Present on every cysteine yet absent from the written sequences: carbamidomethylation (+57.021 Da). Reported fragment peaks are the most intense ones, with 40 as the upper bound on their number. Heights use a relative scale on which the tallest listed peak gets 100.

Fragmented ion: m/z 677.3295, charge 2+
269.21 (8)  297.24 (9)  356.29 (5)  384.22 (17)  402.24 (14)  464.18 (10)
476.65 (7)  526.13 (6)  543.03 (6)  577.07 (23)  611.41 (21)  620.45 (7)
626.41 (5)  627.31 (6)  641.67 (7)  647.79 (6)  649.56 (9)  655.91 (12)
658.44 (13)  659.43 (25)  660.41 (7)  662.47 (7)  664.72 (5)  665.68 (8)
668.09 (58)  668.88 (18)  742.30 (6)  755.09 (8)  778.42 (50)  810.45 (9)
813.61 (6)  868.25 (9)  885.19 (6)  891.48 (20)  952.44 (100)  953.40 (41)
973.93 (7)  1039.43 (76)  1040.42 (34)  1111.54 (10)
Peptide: GGSISPLDTSYEK, probability 0.99
Monoisotopic mass: 1352.6460 Da | Precursor error: -1.1 ppm | Protein's organism: Magallana gigas | Precursor neutral mass: 1352.644 Da
Assignments:
269.21 (8)(?)  297.24 (9)(b4-H2O)  356.29 (5)(?)  384.22 (17)(b5-H2O)  402.24 (14)(b5)  464.18 (10)(?)
476.65 (7)(y8^2)  526.13 (6)(y4)  543.03 (6)(?)  577.07 (23)(y10^2)  611.41 (21)(y11-H2O^2)  620.45 (7)(y11^2)
626.41 (5)(?)  627.31 (6)(y5)  641.67 (7)(?)  647.79 (6)(?)  649.56 (9)(?)  655.91 (12)(?)
658.44 (13)(?)  659.43 (25)(?)  660.41 (7)(?)  662.47 (7)(?)  664.72 (5)(?)  665.68 (8)(?)
668.09 (58)(prec-H2O^2)  668.88 (18)(?)  742.30 (6)(y6)  755.09 (8)(?)  778.42 (50)(?)  810.45 (9)(b9-H2O)
813.61 (6)(?)  868.25 (9)(?)  885.19 (6)(?)  891.48 (20)(?)  952.44 (100)(y8)  953.40 (41)(y8 M+1)
973.93 (7)(?)  1039.43 (76)(y9)  1040.42 (34)(y9 M+1)  1111.54 (10)(?)

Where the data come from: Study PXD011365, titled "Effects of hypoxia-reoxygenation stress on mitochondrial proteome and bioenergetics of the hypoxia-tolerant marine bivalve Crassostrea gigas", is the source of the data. The sample was taken from Magallana gigas. Conditions of this sample: material: gill mitochondria; extract: phosphoprotein-enriched mitochondrial proteins. The protease here was trypsin. Fragment m/z values are accurate only to about 0.5.